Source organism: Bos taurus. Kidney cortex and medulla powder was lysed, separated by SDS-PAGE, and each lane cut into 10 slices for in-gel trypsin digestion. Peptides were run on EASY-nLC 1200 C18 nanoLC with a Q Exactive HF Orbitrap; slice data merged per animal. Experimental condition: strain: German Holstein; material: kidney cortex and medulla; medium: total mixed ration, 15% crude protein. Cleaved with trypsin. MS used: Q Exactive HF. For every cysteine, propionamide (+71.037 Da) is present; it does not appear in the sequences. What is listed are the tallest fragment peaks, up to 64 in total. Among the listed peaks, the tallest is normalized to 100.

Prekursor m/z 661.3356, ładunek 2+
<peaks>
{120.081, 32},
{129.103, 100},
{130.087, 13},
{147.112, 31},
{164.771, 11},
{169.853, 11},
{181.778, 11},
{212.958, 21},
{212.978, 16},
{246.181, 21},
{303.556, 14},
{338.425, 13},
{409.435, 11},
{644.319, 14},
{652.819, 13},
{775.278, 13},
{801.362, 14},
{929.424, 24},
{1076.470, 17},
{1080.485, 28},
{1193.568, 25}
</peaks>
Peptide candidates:
1. KLEDEGEQFVK: 0.99
Molecular formula: C58H92N14O21
Calculated mass: 1320.6561 Da
Precursor error: +0.4 ppm
Intensity explained: 66%
Bond coverage: 6 of 10
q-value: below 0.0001
Organism: Bos taurus
Residues the ladder does not order: E3-E7
Fragment assignments: imm. F at 120.081 | y(1)-H2O at 129.103 | y(1)-NH3 at 130.087 | y(1) at 147.112 | y(2) at 246.181 | precursor-NH3++ at 652.819 | b(7) at 801.362 | b(8) at 929.424 | y(9) at 1080.485 | y(10) at 1193.568